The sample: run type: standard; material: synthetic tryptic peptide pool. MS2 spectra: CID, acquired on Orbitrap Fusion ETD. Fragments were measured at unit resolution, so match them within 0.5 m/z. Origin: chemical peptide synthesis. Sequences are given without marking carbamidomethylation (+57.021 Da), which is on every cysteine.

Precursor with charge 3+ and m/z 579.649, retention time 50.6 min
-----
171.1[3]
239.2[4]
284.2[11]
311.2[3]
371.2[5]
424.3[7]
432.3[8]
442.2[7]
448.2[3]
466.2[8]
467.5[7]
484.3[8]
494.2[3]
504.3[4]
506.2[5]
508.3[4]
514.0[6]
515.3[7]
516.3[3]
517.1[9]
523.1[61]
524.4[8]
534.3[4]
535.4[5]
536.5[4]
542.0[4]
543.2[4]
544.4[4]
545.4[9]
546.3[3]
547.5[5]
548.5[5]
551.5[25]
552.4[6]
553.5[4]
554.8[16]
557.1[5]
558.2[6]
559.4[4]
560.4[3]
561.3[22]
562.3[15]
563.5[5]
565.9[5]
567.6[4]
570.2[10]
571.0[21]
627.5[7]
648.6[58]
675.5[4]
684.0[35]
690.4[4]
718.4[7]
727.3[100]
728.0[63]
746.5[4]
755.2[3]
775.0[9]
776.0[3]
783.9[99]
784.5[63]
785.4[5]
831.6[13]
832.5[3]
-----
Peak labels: b3 284.2; b4 371.2; b5-H2O 424.3; y8++ 432.3; b5 442.2; y5-H2O 466.2; y5 484.3; b15+++ or y15-H2O+++ 517.1; y15+++ 523.1; y10++ 524.4; b16+++ or y16-H2O+++ 554.8; b11++ 571.0; y12++ 648.6; y13++ 684.0; b7 690.4; y14++ 727.3; b15++ or y15-H2O++ 775.0; y15++ 783.9; b16++ or y16-H2O++ 831.6
Candidates, best first:
1. GLISAFTIAHELGHTLG (99%)
Elemental formula: C79H125N21O23 | Theoretical neutral mass: 1735.9257 Da | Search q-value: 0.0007 | Neutral mass: 1735.925 Da | Order not shown by the fragments: G1-L2, F6-T7, I8-A9, H10-E11, G13-G17